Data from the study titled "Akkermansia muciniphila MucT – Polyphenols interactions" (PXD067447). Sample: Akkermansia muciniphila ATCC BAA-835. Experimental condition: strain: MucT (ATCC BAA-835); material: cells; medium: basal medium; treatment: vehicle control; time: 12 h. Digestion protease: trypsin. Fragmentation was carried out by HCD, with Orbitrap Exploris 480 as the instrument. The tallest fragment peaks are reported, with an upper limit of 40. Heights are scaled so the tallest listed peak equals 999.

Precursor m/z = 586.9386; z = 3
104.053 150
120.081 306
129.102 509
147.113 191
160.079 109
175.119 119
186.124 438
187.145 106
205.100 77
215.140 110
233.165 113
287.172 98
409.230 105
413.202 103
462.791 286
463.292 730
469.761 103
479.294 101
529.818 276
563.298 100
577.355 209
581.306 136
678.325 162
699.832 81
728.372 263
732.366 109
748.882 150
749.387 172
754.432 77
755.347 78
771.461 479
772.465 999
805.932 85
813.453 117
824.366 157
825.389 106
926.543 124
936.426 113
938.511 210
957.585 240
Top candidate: MTQSEDEPIFYDRK
Certainty: fairly high
Other candidates: nothing close
Chemical formula: C76H115N19O27S; Theoretical neutral mass: 1757.7931 Da; Mass error: +0.5 ppm; Species: Akkermansia muciniphila; Neutral mass: 1757.794 Da; Residues whose order the peaks leave open: M1-Q3, S4-E7, P8-I9, Y11-R13
Peaks accounted for: 129.102 y1-H2O+, 120.081 imm(F), 728.372 y5+, 938.511 y7+, 147.113 y1+, 104.053 imm(M), 581.306 y4+, 469.761 y7++, 563.298 y4-H2O+, 699.832 y11++, 755.347 y12-NH3++, 205.100 a2+
Probably mixed in: IYRPSDTCFDEMKR, 3+, precursor 587.61. Ions: 175.119 y1+, 678.325 y5+, 732.366 b6+, 825.389 y6+, 936.426 b8+